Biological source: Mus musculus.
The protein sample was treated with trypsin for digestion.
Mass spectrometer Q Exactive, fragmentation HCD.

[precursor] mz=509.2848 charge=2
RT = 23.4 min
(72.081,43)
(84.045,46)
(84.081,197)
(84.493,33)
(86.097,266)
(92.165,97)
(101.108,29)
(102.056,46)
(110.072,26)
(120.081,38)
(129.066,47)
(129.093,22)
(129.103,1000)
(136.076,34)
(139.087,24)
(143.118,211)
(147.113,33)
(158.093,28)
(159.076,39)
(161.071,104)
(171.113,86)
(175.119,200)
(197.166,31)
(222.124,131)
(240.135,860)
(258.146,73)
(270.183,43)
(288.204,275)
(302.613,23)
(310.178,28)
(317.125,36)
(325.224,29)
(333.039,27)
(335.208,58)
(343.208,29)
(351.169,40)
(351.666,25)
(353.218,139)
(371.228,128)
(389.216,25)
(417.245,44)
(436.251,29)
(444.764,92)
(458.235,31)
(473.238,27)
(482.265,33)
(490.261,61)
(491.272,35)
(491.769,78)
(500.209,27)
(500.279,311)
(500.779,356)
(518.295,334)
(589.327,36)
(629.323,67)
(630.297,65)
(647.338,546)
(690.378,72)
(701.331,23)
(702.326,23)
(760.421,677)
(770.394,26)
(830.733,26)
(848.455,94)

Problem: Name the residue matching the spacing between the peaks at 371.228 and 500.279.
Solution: Difference 129.051, in line with glutamate (E) (residue mass 129.043).

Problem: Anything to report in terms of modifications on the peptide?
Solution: None to report.

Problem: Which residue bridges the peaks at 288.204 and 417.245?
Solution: The distance between the peaks is 129.041, which fits the residue mass of glutamate (E), 129.043.

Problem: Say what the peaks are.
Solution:
ion	m/z
y1 +R	175.119
y2 +L	288.204
y3 +E	417.245
y4 +T	518.295
y5 +E	647.338
y6 +I	760.421
y7^2 +K	444.764
b2 +EK	258.146
b3 +I	371.228
b4 +E	500.279
y1-NH3	158.093
y5-H2O	629.323
y7-NH3^2	436.251
b2-H2O	240.135
b3-H2O	353.218
b4-H2O	482.265
a1	102.056
imm. E-H2O	84.045
imm. K-NH3	84.081
imm. L/I	86.097
imm. K	101.108

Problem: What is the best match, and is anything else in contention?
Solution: EKIETELR (0.90)

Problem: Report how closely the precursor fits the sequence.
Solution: The error is +4.7 ppm, given a calculated m/z of 509.2824.

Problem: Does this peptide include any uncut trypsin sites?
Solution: 1, on the C-terminal side of K2.

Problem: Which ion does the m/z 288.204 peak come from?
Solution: The peak at m/z 288.204 is the ion y2, which here means the last 2 residues (LR), charge 1+.